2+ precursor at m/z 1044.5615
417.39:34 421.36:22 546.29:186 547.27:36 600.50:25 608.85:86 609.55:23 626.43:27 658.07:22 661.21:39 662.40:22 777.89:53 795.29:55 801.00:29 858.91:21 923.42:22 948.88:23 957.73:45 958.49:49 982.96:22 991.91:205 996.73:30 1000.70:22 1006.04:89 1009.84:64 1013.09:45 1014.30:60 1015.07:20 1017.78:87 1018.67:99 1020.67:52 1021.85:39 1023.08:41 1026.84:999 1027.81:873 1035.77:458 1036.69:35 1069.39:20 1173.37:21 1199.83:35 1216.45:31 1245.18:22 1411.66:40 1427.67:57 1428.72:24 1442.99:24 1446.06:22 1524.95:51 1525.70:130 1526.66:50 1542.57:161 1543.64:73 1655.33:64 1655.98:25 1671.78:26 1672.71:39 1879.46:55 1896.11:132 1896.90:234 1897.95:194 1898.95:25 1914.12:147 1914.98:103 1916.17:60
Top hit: QLLTLSSELSQARDENKR (probable, 90%)
PTMs: none | Elemental formula: C86H150N28O32 | Calculated mass: 2087.0971 Da | Precursor mass error: +5.4 ppm | Matched intensity: 38% | Bond coverage: 5 of 17 | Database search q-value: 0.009 | Source protein: Ezrin (EZR, P15311) | Protein positions: 530-547 | Species: Homo sapiens | Observed mass: 2087.108 Da | Order not fixed by the main ion series: Q1-E8, L9-R13, N16-K17
Fragment assignments:
417.39 34 y3
421.36 22 n/a
546.29 186 y4
547.27 36 y4 13C
600.50 25 n/a
608.85 86 y10(2+)
609.55 23 n/a
626.43 27 n/a
658.07 22 n/a
661.21 39 y5
662.40 22 y5 13C
777.89 53 n/a
795.29 55 n/a
801.00 29 n/a
858.91 21 n/a
923.42 22 n/a
948.88 23 n/a
957.73 45 n/a
958.49 49 n/a
982.96 22 n/a
991.91 205 n/a
996.73 30 n/a
1000.70 22 n/a
1006.04 89 n/a
1009.84 64 n/a
1013.09 45 n/a
1014.30 60 n/a
1015.07 20 n/a
1017.78 87 n/a
1018.67 99 n/a
1020.67 52 n/a
1021.85 39 n/a
1023.08 41 n/a
1026.84 999 n/a
1027.81 873 n/a
1035.77 458 precursor-H2O(2+)
1036.69 35 n/a
1069.39 20 n/a
1173.37 21 n/a
1199.83 35 n/a
1216.45 31 y10
1245.18 22 n/a
1411.66 40 n/a
1427.67 57 b13
1428.72 24 b13 13C
1442.99 24 n/a
1446.06 22 n/a
1524.95 51 b14-H2O
1525.70 130 b14-NH3
1526.66 50 b14-NH3 13C
1542.57 161 b14
1543.64 73 b14 13C
1655.33 64 n/a
1655.98 25 n/a
1671.78 26 b15
1672.71 39 n/a
1879.46 55 n/a
1896.11 132 b17-H2O
1896.90 234 b17-NH3
1897.95 194 b17-NH3 13C
1898.95 25 n/a
1914.12 147 b17
1914.98 103 b17 13C
1916.17 60 n/a

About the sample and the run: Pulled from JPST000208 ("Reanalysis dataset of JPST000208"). Source species: Homo sapiens. Sample conditions: material: cultured cells; health: colorectal cancer; mixed cell lines: SW480 (non-metastatic) and SW620 (metastatic). The protease here was trypsin. Recorded on LTQ Orbitrap Velos. Expect fragment mass errors of up to 0.5 m/z.